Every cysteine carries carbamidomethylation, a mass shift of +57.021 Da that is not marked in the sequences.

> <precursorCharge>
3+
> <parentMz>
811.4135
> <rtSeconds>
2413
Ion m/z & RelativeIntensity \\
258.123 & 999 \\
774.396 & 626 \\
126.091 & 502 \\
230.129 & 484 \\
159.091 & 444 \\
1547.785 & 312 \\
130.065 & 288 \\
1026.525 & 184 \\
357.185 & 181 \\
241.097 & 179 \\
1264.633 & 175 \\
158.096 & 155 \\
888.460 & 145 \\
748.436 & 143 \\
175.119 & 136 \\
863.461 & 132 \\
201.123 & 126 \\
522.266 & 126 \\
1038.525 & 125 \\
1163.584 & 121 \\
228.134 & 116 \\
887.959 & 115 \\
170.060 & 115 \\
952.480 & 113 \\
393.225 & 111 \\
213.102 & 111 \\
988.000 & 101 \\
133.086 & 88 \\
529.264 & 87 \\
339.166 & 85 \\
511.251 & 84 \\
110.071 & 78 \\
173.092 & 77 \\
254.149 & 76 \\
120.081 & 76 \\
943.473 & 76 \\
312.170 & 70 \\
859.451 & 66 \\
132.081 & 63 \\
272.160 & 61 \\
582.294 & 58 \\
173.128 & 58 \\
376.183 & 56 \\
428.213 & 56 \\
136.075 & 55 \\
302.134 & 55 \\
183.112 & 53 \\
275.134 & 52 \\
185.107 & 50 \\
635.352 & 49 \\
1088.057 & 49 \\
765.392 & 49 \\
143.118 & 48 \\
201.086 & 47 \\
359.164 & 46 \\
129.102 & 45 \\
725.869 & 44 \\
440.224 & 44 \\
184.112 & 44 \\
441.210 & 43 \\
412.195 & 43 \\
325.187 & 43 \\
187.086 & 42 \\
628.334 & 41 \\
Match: WAVTAEGK[Acetyl]PSVTHYDLIEAFR
Certainty: 0.99
Formula: C112H166N28O33; Matched intensity: 77%; Bonds covered: 17 of 20; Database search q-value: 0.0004; Protein match: Pseudouridine synthase (SCO2073, Q9S2X8); Precursor neutral mass: 2431.219 Da; Residues the ladder does not order: W1-A2, S10-V11, A19-F20
Matched peaks: y1 = 175.12, y3 = 393.23, y4 = 522.27, y5 = 635.35, y6 = 748.44, y7 = 863.46, y8 = 1026.53, y9 = 1163.58, y9++ = 582.29, y10 = 1264.63, y12++ = 725.87, y13 = 1547.79, y13++ = 774.40, y14++ = 859.45, y15++ = 887.96, y16++ = 952.48, y17++ = 988.00, y18++ = 1038.53, y19++ = 1088.06, b2 = 258.12, y13-H2O++ = 765.39, y16-H2O++ = 943.47, b4-H2O = 440.22, a2 = 230.13, int. TA = 173.09, int. VT-CO = 173.13, int. VT-H2O = 183.11, int. AE = 201.09, int. VT = 201.12, int. GK[Acetyl] = 228.13, int. AVT-H2O = 254.15, int. AVT = 272.16, int. TAE = 302.13, int. GK[Acetyl]P = 325.19, int. AEGK[Acetyl] = 428.21, H immonium = 110.07, F immonium = 120.08, K(ac)-NH3 immonium = 126.09, Y immonium = 136.08, K(ac) immonium = 143.12, W immonium = 159.09, y15++ isotope = 888.46

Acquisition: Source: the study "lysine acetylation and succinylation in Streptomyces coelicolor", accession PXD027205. The sample derives from Streptomyces coelicolor. Mycelium from TSB with 50 mM glucose was lysed in urea buffer with deacetylase inhibitors, TCA-precipitated and trypsin-digested. Acetyl- or succinyl-lysine peptides were enriched with antibody beads and run by nanoLC-MS/MS, data-dependent top 20, on a Q Exactive Orbitrap. Sample conditions: strain: M145; material: mycelium cells; medium: TSB with 50 mM glucose; time: log phase, 2 days. Digestion of the proteins employed trypsin. Setup: Q Exactive HF-X, HCD.